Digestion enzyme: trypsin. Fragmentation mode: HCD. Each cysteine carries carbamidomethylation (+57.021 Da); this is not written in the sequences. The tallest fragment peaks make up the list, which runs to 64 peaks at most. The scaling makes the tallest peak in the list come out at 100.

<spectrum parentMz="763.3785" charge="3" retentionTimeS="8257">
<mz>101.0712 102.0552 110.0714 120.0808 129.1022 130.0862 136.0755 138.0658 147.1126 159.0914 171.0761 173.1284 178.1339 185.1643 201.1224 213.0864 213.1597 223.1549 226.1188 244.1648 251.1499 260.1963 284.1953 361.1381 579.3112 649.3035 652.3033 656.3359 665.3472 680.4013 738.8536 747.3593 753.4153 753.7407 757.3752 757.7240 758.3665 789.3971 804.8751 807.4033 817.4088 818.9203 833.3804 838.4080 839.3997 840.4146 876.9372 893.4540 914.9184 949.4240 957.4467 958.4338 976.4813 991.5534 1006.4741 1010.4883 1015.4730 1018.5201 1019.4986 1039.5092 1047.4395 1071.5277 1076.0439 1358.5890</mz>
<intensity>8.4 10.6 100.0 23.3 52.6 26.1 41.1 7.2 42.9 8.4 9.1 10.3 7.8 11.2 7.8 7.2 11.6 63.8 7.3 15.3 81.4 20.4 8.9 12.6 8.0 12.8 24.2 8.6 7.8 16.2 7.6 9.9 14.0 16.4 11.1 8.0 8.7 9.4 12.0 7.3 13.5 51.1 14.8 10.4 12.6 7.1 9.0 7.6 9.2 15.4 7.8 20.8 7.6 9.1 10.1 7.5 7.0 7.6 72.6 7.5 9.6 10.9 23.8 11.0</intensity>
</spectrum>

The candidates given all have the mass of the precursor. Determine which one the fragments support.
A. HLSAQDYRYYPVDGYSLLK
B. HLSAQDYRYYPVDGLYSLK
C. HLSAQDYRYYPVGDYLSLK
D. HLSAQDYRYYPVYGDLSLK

A
The b and y ion matches total 16 for A, 14 for B, 13 for C and 12 for D.

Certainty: 0.99
Peak assignments: 101.0712 is immonium Q, 110.0714 is immonium H, 129.1022 is y1-H2O, 130.0862 is y1-NH3, 136.0755 is immonium Y, 147.1126 is y1, 173.1284 is internal LS-CO, 201.1224 is internal LS, 223.1549 is a2, 251.1499 is b2, 260.1963 is y2, 649.3035 is b10++, 652.3033 is b6, 680.4013 is y6, 738.8536 is b12-NH3++, 747.3593 is b12++, 757.3752 is parent-H2O+++, 804.8751 is b13++, 818.9203 is y13++, 833.3804 is b14++, 914.9184 is b15++, 949.4240 is b16-H2O++, 958.4338 is b16++, 991.5534 is y9, 1010.4883 is y17-H2O++, 1019.4986 is y17++, 1071.5277 is b18++, 1076.0439 is y18++